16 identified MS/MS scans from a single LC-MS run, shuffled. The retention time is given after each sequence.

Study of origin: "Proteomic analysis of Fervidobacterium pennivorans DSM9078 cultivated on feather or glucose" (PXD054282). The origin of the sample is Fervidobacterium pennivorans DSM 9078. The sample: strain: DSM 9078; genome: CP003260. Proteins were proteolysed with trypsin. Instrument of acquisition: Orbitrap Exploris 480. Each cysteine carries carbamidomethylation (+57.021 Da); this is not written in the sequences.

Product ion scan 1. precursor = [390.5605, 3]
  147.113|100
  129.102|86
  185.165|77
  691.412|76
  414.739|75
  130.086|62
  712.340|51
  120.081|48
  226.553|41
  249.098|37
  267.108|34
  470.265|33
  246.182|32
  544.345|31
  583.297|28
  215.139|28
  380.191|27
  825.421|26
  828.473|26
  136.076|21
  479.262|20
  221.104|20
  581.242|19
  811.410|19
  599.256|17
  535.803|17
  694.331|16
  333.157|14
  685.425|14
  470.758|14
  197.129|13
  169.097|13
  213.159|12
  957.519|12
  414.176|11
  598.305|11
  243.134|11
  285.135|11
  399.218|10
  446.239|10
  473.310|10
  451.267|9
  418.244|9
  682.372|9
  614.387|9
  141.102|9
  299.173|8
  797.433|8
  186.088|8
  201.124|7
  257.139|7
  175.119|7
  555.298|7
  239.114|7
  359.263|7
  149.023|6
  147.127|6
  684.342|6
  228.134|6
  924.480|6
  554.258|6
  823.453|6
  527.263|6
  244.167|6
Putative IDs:
* VIEHFANIVK (prob. 99%)
Labelled peaks:
- 147.113: y(1) +K
- 246.182: y(2) +V
- 359.263: y(3) +I
- 473.310: y(4) +N
- 544.345: y(5) +A
- 691.412: y(6) +F
- 828.473: y(7) +H
- 414.739: y(7)^2
- 957.519: y(8) +E
- 535.803: y(9)^2 +I
- 213.159: b(2) +VI
- 479.262: b(4) +EH
- 811.410: b(7) +FAN
- 129.102: y(1)-18
- 130.086: y(1)-17
- 185.165: a(2)
- 451.267: a(4)
- 186.088: internal-AN
- 215.139: internal-IE-28
- 228.134: internal-NI
- 239.114: internal-EH-28
- 243.134: internal-IE
- 249.098: internal-EH-18
- 257.139: internal-HF-28
- 267.108: internal-EH
- 285.135: internal-HF
- 299.173: internal-ANI
- 333.157: internal-FAN
- 380.191: internal-IEH
- 414.176: internal-EHF
- 446.239: internal-FANI
- 527.263: internal-IEHF
- 120.081: immonium F
Elution time: 41.8 minutes

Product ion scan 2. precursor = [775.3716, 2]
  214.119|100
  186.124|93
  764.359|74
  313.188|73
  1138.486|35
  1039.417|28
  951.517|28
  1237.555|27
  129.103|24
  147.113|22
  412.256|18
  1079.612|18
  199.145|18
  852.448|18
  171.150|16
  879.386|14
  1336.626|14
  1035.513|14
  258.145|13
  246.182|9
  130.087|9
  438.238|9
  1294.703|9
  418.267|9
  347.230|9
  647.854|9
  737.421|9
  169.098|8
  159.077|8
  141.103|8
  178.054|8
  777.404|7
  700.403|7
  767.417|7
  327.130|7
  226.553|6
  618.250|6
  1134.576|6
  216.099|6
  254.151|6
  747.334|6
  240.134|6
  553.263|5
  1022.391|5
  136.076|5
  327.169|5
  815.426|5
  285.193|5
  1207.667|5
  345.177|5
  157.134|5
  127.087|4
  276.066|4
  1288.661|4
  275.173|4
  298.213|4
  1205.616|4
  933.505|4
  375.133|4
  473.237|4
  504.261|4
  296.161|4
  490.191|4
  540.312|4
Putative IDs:
* NVVVVCDPNDYQK (prob. 99%)
Labelled peaks:
- 147.113: y(1) +K
- 275.173: y(2) +Q
- 438.238: y(3) +Y
- 553.263: y(4) +D
- 764.359: y(6) +PN
- 879.386: y(7) +D
- 1039.417: y(8) +C
- 1138.486: y(9) +V
- 1237.555: y(10) +V
- 1336.626: y(11) +V
- 214.119: b(2) +NV
- 313.188: b(3) +V
- 412.256: b(4) +V
- 129.103: y(1)-18
- 130.087: y(1)-17
- 258.145: y(2)-17
- 747.334: y(6)-17
- 1022.391: y(8)-17
- 296.161: b(3)-17
- 186.124: a(2)
- 285.193: a(3)
- 171.150: internal-VV-28
- 199.145: internal-VV
- 276.066: internal-CD
- 298.213: internal-VVV
- 327.130: internal-DPN
- 375.133: internal-VCD
- 490.191: internal-PNDY
- 618.250: internal-PNDYQ
- 136.076: immonium Y
Elution time: 43.1 minutes

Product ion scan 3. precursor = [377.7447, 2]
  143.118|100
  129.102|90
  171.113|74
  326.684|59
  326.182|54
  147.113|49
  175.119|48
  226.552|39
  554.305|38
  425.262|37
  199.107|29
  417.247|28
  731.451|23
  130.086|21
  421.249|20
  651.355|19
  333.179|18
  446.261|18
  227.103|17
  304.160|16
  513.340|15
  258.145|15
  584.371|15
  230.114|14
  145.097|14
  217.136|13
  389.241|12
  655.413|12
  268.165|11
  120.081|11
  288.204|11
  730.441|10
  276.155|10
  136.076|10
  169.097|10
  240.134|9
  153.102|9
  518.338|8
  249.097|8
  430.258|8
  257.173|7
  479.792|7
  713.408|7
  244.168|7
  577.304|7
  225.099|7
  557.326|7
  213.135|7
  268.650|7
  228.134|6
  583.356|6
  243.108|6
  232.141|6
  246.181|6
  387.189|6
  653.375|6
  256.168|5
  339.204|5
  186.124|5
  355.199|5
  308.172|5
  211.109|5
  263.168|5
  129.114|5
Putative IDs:
* VAAPAVVK (prob. 99%)
Labelled peaks:
- 147.113: y(1) +K
- 246.181: y(2) +V
- 513.340: y(5) +PAV
- 257.173: y(5)^2
- 584.371: y(6) +A
- 655.413: y(7) +A
- 171.113: b(2) +VA
- 339.204: b(4) +AP
- 129.102: y(1)-18
- 130.086: y(1)-17
- 153.102: b(2)-18
- 143.118: a(2)
- 240.134: internal-AAP
- 268.165: internal-PAV
Likely also present: VKETVMLGEK (3+), giving y(2) 276.155, y(3) 333.179, y(4) 446.261, b(5) 557.326, y(5) 577.304
Elution time: 24.7 minutes

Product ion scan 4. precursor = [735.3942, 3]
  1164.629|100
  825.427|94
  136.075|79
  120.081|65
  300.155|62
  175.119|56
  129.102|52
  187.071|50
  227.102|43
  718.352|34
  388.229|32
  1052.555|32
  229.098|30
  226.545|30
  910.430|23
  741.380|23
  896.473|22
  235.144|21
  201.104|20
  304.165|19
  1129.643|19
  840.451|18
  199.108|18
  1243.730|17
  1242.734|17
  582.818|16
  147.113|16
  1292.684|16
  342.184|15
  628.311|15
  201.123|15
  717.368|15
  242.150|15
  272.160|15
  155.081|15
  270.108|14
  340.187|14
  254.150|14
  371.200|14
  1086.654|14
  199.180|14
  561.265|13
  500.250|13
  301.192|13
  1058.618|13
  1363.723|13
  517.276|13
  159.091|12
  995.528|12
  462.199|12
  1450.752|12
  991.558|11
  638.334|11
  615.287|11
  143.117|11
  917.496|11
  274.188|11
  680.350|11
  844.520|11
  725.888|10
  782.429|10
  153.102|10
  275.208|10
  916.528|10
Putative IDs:
* EGLIPMLSAQPNIVHNMLAR (prob. 99%)
Labelled peaks:
- 175.119: y(1) +R
- 741.380: y(6)
- 840.451: y(7) +V
- 1164.629: y(10) +PNI
- 582.818: y(10)^2
- 1292.684: y(11) +Q
- 1363.723: y(12) +A
- 1450.752: y(13) +S
- 725.888: y(13)^2
- 782.429: y(14)^2 +L
- 896.473: y(16)^2 +PM
- 187.071: b(2) +EG
- 300.155: b(3) +L
- 638.334: y(11)-17^2
- 717.368: y(13)-17^2
- 272.160: a(3)
- 342.184: internal-IPM
- 500.250: internal-PMLSA
- 628.311: internal-PMLSAQ
Elution time: 93.3 minutes

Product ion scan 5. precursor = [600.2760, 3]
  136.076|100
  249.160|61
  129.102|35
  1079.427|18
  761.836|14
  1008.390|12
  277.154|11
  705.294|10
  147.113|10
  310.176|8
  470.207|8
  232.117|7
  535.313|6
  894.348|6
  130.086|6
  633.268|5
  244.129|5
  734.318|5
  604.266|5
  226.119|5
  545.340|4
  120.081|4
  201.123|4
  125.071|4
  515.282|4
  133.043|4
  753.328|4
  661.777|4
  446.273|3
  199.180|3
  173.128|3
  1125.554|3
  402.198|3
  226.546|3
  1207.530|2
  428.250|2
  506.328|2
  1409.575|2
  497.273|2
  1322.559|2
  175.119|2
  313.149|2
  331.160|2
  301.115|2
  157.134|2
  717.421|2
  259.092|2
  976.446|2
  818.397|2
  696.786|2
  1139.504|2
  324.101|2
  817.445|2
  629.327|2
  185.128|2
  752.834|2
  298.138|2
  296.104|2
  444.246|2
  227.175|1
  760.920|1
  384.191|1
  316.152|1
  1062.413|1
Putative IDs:
* YILSDKANCTYCYK (prob. 99%)
Labelled peaks:
- 147.113: y(1) +K
- 310.176: y(2) +Y
- 470.207: y(3) +C
- 633.268: y(4) +Y
- 734.318: y(5) +T
- 894.348: y(6) +C
- 1008.390: y(7) +N
- 1079.427: y(8) +A
- 1207.530: y(9) +K
- 604.266: y(9)^2
- 1322.559: y(10) +D
- 661.777: y(10)^2
- 1409.575: y(11) +S
- 705.294: y(11)^2
- 761.836: y(12)^2 +L
- 277.154: b(2) +YI
- 129.102: y(1)-18
- 130.086: y(1)-17
- 696.786: y(11)-17^2
- 752.834: y(12)-18^2
- 753.328: y(12)-17^2
- 249.160: a(2)
- 173.128: internal-LS-28
- 199.180: internal-IL-28
- 201.123: internal-LS
- 227.175: internal-IL
- 244.129: internal-DK
- 296.104: internal-YC-28
- 298.138: internal-LSD-18
- 313.149: internal-SDK-18
- 316.152: internal-LSD
- 324.101: internal-YC
- 331.160: internal-SDK
- 402.198: internal-SDKA
- 444.246: internal-LSDK
- 133.043: immonium C(cam)
- 136.076: immonium Y
Elution time: 40.8 minutes

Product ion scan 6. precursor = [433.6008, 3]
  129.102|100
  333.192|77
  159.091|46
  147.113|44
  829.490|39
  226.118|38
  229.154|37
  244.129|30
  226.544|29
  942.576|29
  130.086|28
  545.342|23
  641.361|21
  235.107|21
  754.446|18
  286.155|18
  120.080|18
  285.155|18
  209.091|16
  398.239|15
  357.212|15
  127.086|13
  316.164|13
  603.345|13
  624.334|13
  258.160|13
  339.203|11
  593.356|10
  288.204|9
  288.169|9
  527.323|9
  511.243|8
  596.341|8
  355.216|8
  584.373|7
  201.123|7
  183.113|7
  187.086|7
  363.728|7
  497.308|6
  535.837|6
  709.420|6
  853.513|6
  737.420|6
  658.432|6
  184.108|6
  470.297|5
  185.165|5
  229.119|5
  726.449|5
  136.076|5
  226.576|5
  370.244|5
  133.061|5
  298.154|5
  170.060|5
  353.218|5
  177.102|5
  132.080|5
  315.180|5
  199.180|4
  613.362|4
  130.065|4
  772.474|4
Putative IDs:
* IDKIGNLIVWK (prob. 99%)
Labelled peaks:
- 147.113: y(1) +K
- 333.192: y(2) +W
- 545.342: y(4) +IV
- 658.432: y(5) +L
- 772.474: y(6) +N
- 829.490: y(7) +G
- 942.576: y(8) +I
- 535.837: y(9)^2 +K
- 593.356: y(10)^2 +D
- 229.119: b(2) +ID
- 357.212: b(3) +K
- 470.297: b(4) +I
- 527.323: b(5) +G
- 641.361: b(6) +N
- 754.446: b(7) +L
- 129.102: y(1)-18
- 130.086: y(1)-17
- 315.180: y(2)-18
- 316.164: y(2)-17
- 339.203: b(3)-18
- 624.334: b(6)-17
- 737.420: b(7)-17
- 201.123: a(2)
- 613.362: a(6)
- 726.449: a(7)
- 244.129: internal-DK
- 258.160: internal-VW-28
- 285.155: internal-IGN
- 286.155: internal-VW
- 398.239: internal-IGNL
- 159.091: immonium W
Elution time: 69.1 minutes

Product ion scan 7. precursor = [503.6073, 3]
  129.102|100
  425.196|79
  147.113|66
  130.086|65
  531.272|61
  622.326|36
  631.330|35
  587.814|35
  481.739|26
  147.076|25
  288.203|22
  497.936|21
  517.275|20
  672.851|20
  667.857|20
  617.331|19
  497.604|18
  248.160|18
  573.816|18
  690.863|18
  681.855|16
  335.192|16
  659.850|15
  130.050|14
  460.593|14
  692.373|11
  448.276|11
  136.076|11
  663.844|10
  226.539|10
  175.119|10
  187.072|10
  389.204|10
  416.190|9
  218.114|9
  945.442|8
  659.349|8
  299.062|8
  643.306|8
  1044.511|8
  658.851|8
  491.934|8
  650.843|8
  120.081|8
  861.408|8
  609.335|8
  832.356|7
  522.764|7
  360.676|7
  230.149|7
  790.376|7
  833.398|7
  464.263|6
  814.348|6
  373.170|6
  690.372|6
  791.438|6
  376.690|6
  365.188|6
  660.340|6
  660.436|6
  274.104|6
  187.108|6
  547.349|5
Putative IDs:
* EYRREDLVISTK (prob. 99%)
Labelled peaks:
- 147.113: y(1) +K
- 248.160: y(2) +T
- 335.192: y(3) +S
- 448.276: y(4) +I
- 547.349: y(5) +V
- 460.593: y(11)^3
- 425.196: b(6)^2
- 481.739: b(7)^2 +L
- 531.272: b(8)^2 +V
- 587.814: b(9)^2 +I
- 631.330: b(10)^2 +S
- 681.855: b(11)^2 +T
- 129.102: y(1)-18
- 130.086: y(1)-17
- 230.149: y(2)-18
- 832.356: b(6)-17
- 416.190: b(6)-18^2
- 945.442: b(7)-17
- 1044.511: b(8)-17
- 522.764: b(8)-17^2
- 622.326: b(10)-18^2
- 672.851: b(11)-18^2
- 497.604: prec-18^3
- 497.936: prec-17^3
- 136.076: immonium Y
Elution time: 27.2 minutes

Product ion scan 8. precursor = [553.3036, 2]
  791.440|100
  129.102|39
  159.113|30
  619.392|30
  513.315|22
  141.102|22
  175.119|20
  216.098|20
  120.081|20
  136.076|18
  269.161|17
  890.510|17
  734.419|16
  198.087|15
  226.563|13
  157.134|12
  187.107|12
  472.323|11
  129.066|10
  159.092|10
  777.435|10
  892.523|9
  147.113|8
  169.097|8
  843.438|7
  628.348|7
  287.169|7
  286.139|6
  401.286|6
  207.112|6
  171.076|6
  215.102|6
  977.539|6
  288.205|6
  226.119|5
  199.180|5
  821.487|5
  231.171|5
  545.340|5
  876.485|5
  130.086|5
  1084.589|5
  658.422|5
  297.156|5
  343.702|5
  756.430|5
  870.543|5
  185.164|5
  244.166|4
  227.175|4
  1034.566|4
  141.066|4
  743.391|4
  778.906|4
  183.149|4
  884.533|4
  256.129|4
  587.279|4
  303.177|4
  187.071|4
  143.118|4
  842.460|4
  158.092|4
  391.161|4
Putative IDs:
* AGSVGDFALLR (prob. 99%)
Labelled peaks:
- 175.119: y(1) +R
- 288.205: y(2) +L
- 401.286: y(3) +L
- 472.323: y(4) +A
- 619.392: y(5) +F
- 734.419: y(6) +D
- 791.440: y(7) +G
- 890.510: y(8) +V
- 977.539: y(9) +S
- 1034.566: y(10) +G
- 129.066: b(2) +AG
- 216.098: b(3) +S
- 158.092: y(1)-17
- 198.087: b(3)-18
- 297.156: b(4)-18
- 159.113: internal-SV-28
- 169.097: internal-SV-18
- 187.107: internal-SV
- 199.180: internal-LL-28
- 227.175: internal-LL
- 391.161: internal-GDFA
- 120.081: immonium F
Elution time: 69.7 minutes

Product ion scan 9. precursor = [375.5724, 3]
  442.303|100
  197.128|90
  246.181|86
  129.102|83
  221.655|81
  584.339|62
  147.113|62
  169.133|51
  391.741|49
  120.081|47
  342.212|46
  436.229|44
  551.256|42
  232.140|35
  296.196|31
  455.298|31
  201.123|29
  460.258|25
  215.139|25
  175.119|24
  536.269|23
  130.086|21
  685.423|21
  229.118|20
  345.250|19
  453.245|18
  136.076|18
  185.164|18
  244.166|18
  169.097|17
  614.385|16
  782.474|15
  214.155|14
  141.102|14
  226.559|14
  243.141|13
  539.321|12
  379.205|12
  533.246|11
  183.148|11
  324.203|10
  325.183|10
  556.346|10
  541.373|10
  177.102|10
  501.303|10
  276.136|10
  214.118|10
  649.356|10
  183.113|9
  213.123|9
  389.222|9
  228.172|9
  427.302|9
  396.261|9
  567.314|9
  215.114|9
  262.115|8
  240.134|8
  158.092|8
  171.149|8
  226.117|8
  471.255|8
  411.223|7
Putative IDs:
* KNVIEVPVVK (prob. 99%)
Labelled peaks:
- 147.113: y(1) +K
- 246.181: y(2) +V
- 345.250: y(3) +V
- 442.303: y(4) +P
- 221.655: y(4)^2
- 541.373: y(5) +V
- 243.141: b(2) +KN
- 342.212: b(3) +V
- 455.298: b(4) +I
- 584.339: b(5) +E
- 129.102: y(1)-18
- 130.086: y(1)-17
- 228.172: y(2)-18
- 226.117: b(2)-17
- 324.203: b(3)-18
- 325.183: b(3)-17
- 567.314: b(5)-17
- 427.302: a(4)
- 556.346: a(5)
- 296.196: internal-VPV
Likely also present: VELPALEKPK (3+), giving b(2) 229.118, y(2) 244.166, y(4) 501.303, y(5) 614.385, y(6) 685.423, y(7) 782.474
Elution time: 41.3 minutes

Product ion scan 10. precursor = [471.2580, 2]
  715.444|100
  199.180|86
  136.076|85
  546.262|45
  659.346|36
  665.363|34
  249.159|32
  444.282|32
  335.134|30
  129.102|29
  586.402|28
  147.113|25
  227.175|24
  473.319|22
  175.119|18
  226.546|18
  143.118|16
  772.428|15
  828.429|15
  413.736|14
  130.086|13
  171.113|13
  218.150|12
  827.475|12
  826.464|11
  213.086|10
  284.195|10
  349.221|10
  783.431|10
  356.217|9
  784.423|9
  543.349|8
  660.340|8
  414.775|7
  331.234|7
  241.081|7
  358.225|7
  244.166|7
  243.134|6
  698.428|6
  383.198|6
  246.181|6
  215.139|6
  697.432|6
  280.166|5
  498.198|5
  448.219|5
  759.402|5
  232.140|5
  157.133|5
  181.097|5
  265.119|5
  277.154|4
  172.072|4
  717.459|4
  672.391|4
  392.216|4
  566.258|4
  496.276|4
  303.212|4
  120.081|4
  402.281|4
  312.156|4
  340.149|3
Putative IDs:
* LYGNYIAK (prob. 99%)
Labelled peaks:
- 147.113: y(1) +K
- 218.150: y(2) +A
- 331.234: y(3) +I
- 665.363: y(6) +GNY
- 828.429: y(7) +Y
- 277.154: b(2) +LY
- 448.219: b(4) +GN
- 129.102: y(1)-18
- 130.086: y(1)-17
- 249.159: a(2)
- 335.134: internal-YGN
- 498.198: internal-YGNY
- 136.076: immonium Y
Likely also present: LIELAVKR (2+), giving y(1) 175.119, b(2) 227.175, y(2) 303.212, b(3) 356.217, y(3) 402.281, y(4) 473.319, y(5) 586.402, y(6) 715.444
Elution time: 35.6 minutes

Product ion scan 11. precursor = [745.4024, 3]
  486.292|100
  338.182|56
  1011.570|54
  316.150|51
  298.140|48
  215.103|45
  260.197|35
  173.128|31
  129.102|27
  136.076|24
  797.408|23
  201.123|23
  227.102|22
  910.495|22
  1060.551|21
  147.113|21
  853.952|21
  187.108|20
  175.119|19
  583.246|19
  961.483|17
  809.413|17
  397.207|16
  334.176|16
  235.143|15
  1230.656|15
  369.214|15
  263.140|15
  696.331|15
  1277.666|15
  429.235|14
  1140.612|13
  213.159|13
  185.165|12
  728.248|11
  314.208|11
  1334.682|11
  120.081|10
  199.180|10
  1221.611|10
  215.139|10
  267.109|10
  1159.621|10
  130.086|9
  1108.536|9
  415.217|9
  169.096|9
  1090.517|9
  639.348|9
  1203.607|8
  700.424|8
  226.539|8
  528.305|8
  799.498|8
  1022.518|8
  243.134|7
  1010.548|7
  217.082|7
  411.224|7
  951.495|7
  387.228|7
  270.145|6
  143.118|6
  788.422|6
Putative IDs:
* VDTVLISTQHEPDVTIPEIK (prob. 99%)
Labelled peaks:
- 147.113: y(1) +K
- 260.197: y(2) +I
- 486.292: y(4) +PE
- 700.424: y(6) +TI
- 799.498: y(7) +V
- 1011.570: y(9) +PD
- 1140.612: y(10) +E
- 1277.666: y(11) +H
- 639.348: y(11)^2
- 797.408: y(14)^2 +STQ
- 853.952: y(15)^2 +I
- 910.495: y(16)^2 +L
- 1010.548: y(18)^2 +TV
- 215.103: b(2) +VD
- 316.150: b(3) +T
- 415.217: b(4) +V
- 528.305: b(5) +L
- 129.102: y(1)-18
- 130.086: y(1)-17
- 298.140: b(3)-18
- 397.207: b(4)-18
- 809.413: b(15)-18^2
- 187.108: a(2)
- 173.128: internal-TV-28
- 185.165: internal-VL-28
- 201.123: internal-TV
- 213.159: internal-VL
- 215.139: internal-TI
- 217.082: internal-DT
- 227.102: internal-EP
- 243.134: internal-EI
- 267.109: internal-HE
- 314.208: internal-TVL
- 429.235: internal-DTVL
Elution time: 74.2 minutes

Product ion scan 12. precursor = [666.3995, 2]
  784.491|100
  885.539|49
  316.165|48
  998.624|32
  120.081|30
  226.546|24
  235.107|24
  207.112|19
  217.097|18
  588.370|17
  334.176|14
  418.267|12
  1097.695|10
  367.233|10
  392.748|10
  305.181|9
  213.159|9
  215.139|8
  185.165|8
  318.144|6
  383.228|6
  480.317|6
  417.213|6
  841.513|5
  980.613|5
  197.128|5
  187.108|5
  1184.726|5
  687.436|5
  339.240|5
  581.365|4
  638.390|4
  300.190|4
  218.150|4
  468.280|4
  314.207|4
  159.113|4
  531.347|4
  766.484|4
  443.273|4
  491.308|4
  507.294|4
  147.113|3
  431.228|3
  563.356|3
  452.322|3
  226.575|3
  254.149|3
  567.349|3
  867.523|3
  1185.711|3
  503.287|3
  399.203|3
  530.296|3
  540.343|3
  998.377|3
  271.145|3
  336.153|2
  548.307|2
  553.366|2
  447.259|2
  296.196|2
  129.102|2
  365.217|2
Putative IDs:
* FSVLTPVGLLSAK (prob. 99%)
Labelled peaks:
- 147.113: y(1) +K
- 218.150: y(2) +A
- 305.181: y(3) +S
- 418.267: y(4) +L
- 531.347: y(5) +L
- 588.370: y(6) +G
- 687.436: y(7) +V
- 784.491: y(8) +P
- 392.748: y(8)^2
- 885.539: y(9) +T
- 443.273: y(9)^2
- 998.624: y(10) +L
- 1097.695: y(11) +V
- 1184.726: y(12) +S
- 235.107: b(2) +FS
- 334.176: b(3) +V
- 447.259: b(4) +L
- 548.307: b(5) +T
- 129.102: y(1)-18
- 766.484: y(8)-18
- 867.523: y(9)-18
- 980.613: y(10)-18
- 540.343: y(11)-18^2
- 217.097: b(2)-18
- 316.165: b(3)-18
- 530.296: b(5)-18
- 207.112: a(2)
- 159.113: internal-SV-28
- 185.165: internal-VL-28
- 187.108: internal-SV
- 197.128: internal-PV
- 213.159: internal-VL
- 215.139: internal-LT
- 254.149: internal-PVG
- 296.196: internal-VLT-18
- 300.190: internal-SVL
- 314.207: internal-VLT
- 367.233: internal-PVGL
- 480.317: internal-PVGLL
- 567.349: internal-PVGLLS
- 120.081: immonium F
Elution time: 93.6 minutes

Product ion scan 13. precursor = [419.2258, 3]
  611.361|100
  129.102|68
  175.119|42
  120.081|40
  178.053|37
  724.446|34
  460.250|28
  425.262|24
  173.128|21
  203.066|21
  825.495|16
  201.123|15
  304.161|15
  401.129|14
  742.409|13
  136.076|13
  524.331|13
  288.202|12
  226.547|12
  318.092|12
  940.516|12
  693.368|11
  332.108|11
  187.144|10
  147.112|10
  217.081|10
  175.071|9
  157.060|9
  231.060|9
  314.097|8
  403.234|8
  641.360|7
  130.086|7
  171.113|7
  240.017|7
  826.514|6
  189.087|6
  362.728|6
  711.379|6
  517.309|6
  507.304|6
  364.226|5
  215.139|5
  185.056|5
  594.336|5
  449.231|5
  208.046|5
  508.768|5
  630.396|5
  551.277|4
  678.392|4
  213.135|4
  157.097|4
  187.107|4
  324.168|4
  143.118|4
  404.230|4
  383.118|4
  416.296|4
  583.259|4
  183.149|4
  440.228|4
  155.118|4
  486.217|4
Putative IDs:
* LSDDTISVHLR (prob. 99%)
Labelled peaks:
- 175.119: y(1) +R
- 288.202: y(2) +L
- 425.262: y(3) +H
- 213.135: y(3)^2
- 524.331: y(4) +V
- 611.361: y(5) +S
- 724.446: y(6) +I
- 362.728: y(6)^2
- 825.495: y(7) +T
- 940.516: y(8) +D
- 201.123: b(2) +LS
- 507.304: y(4)-17
- 594.336: y(5)-17
- 173.128: a(2)
- 314.097: internal-DDT-18
- 318.092: internal-SDD
- 324.168: internal-SVH
- 332.108: internal-DDT
Elution time: 44.3 minutes

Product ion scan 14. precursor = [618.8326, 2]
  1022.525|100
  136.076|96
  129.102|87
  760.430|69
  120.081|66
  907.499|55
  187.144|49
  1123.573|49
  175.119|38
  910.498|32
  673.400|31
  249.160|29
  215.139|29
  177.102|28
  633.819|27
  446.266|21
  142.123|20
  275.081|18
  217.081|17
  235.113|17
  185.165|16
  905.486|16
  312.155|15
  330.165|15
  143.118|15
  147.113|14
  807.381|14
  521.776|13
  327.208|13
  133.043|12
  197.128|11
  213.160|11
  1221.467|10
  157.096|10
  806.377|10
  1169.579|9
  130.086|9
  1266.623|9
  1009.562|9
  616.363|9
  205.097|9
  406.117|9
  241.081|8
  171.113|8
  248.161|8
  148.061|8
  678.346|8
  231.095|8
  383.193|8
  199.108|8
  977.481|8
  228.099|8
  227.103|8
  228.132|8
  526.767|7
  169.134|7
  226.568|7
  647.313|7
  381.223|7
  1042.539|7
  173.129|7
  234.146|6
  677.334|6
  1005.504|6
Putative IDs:
* ITDFSGNTLIR (prob. 99%)
Labelled peaks:
- 175.119: y(1) +R
- 673.400: y(6)
- 760.430: y(7) +S
- 907.499: y(8) +F
- 1022.525: y(9) +D
- 1123.573: y(10) +T
- 215.139: b(2) +IT
- 330.165: b(3) +D
- 1005.504: y(9)-17
- 197.128: b(2)-18
- 312.155: b(3)-18
- 187.144: a(2)
- 217.081: internal-TD
- 120.081: immonium F
Elution time: 58.5 minutes

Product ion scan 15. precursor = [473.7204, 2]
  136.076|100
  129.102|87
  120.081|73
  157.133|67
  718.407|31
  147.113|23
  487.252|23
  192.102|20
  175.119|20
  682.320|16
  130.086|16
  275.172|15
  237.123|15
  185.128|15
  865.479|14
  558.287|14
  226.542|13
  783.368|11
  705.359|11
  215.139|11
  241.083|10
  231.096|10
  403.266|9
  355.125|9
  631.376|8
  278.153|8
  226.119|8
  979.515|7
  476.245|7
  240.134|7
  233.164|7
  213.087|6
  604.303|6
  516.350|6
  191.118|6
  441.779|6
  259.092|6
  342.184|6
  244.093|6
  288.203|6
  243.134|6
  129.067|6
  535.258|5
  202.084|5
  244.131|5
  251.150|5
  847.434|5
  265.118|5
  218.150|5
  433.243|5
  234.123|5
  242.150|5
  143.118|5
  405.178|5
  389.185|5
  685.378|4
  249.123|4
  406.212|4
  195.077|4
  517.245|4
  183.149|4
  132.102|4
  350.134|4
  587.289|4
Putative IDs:
* YTFEQMK (prob. 99%)
Labelled peaks:
- 147.113: y(1) +K
- 278.153: y(2) +M
- 406.212: y(3) +Q
- 535.258: y(4) +E
- 682.320: y(5) +F
- 783.368: y(6) +T
- 265.118: b(2) +YT
- 129.102: y(1)-18
- 130.086: y(1)-17
- 389.185: y(3)-17
- 517.245: y(4)-18
- 237.123: a(2)
- 405.178: internal-FEQ
- 120.081: immonium F
- 136.076: immonium Y
Likely also present: ALEENFSDIKGAK (3+), giving b(2) 185.128, y(2) 218.150, y(3) 275.172, y(4) 403.266, y(5) 516.350, y(6) 631.376, y(7) 718.407, y(8) 865.479, y(9) 979.515
Elution time: 38.4 minutes

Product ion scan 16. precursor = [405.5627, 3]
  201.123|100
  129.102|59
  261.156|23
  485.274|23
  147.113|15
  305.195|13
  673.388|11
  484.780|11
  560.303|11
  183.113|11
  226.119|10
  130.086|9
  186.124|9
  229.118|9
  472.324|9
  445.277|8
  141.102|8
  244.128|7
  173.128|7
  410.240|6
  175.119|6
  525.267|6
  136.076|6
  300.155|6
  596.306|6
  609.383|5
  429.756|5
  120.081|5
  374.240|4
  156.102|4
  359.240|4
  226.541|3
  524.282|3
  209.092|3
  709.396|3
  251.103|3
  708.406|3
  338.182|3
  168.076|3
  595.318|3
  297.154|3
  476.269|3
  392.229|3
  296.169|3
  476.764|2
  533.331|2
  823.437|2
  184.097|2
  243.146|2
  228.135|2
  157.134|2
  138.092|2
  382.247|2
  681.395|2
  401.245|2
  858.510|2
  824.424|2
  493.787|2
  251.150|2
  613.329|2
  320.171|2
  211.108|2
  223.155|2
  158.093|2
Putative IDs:
* DLQGKIDAINK (prob. 99%)
Labelled peaks:
- 147.113: y(1) +K
- 261.156: y(2) +N
- 374.240: y(3) +I
- 445.277: y(4) +A
- 560.303: y(5) +D
- 673.388: y(6) +I
- 401.245: y(7)^2 +K
- 858.510: y(8) +G
- 429.756: y(8)^2
- 493.787: y(9)^2 +Q
- 229.118: b(2) +DL
- 129.102: y(1)-18
- 130.086: y(1)-17
- 243.146: y(2)-18
- 244.128: y(2)-17
- 484.780: y(9)-18^2
- 485.274: y(9)-17^2
- 211.108: b(2)-18
- 524.282: b(5)-18
- 525.267: b(5)-17
- 823.437: b(8)-18
- 201.123: a(2)
- 186.124: internal-GK
- 228.135: internal-IN
- 300.155: internal-IDA
Elution time: 36.0 minutes